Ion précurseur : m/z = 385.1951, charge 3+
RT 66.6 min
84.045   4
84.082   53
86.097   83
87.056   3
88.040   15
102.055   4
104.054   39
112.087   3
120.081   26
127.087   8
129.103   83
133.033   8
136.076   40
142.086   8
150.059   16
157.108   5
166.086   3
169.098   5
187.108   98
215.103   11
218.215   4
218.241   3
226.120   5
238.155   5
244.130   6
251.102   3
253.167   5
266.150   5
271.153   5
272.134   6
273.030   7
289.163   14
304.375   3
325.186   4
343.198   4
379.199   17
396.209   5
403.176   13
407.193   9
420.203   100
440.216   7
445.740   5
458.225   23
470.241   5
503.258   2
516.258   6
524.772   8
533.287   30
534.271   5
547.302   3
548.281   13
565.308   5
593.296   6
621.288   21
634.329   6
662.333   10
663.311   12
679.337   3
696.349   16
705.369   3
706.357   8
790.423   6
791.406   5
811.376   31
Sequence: DVKDYLRNM [0.99]
Mods: none | Explained intensity: 68% | Bonds covered: 7 of 8 | Species: Homo sapiens | Precursor neutral mass: 1152.563 Da
Peak labels:
m/z 150.06: y1+
m/z 420.20: y3+
m/z 533.29: y4+
m/z 696.35: y5+
m/z 811.38: y6+
m/z 470.24: y7++
m/z 215.10: b2+
m/z 343.20: b3+
m/z 458.23: b4+
m/z 621.29: b5+
m/z 445.74: b7++
m/z 403.18: y3-NH3+
m/z 516.26: y4-NH3+
m/z 325.19: b3-H2O+
m/z 440.22: b4-H2O+
m/z 88.04: a1+
m/z 187.11: a2+
m/z 593.30: a5+
m/z 244.13: int KD
m/z 271.15: int RN
m/z 407.19: int KDY
m/z 547.30: int YLRN
m/z 548.28: int DYLR
m/z 84.08: Imm-K-NH3
m/z 86.10: Imm-L/I
m/z 87.06: Imm-N
m/z 104.05: Imm-M
m/z 112.09: Imm-R-NH3
m/z 136.08: Imm-Y

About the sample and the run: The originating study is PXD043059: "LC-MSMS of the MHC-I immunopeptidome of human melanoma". This sample is of Homo sapiens origin. The sample: extract: MHC class I immunoprecipitated peptides. No protease step here; the peptides were measured undigested. Acquisition instrument: orbitrap.